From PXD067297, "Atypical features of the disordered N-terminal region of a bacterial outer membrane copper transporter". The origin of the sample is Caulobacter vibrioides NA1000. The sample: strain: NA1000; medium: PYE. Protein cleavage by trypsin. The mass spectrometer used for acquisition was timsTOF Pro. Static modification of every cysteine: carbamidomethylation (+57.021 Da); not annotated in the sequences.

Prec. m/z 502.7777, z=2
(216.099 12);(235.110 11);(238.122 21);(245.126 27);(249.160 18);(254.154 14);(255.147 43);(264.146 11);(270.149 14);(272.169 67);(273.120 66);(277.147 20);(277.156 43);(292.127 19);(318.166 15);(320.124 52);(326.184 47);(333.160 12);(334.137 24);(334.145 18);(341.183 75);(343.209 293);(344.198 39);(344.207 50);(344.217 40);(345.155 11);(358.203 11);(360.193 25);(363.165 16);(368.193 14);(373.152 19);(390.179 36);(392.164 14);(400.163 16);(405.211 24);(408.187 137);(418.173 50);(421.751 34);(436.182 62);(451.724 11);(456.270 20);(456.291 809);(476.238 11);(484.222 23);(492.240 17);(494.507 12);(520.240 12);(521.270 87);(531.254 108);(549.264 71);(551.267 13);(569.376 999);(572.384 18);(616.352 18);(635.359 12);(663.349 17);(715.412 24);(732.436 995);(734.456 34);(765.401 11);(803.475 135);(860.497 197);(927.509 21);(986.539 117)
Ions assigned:
272.169 → y2 +PR
343.209 → y3 +A
456.291 → y4 +I
569.376 → y5 +L
732.436 → y6 +Y
803.475 → y7 +A
860.497 → y8 +G
273.120 → b4
436.182 → b5 +Y
549.264 → b6 +L
255.147 → y2-NH3
326.184 → y3-NH3
715.412 → y6-NH3
418.173 → b5-H2O
531.254 → b6-H2O
245.126 → a4
408.187 → a5
521.270 → a6
216.099 → int(SGA)
249.160 → int(YL-CO)
277.156 → int(YL)
292.127 → int(GAY)
405.211 → int(GAYL)
Likeliest peptide: GSGAYLIAPR
Est. probability: 0.99
Molecular formula: C45H73N13O13
Monoisotopic mass: 1003.5451 Da
Precursor error: -4.2 ppm
Bonds covered: 7 of 9
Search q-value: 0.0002
Protein's organism: Caulobacter vibrioides
Neutral mass: 1003.541 Da
Termini: one end was not made by the enzyme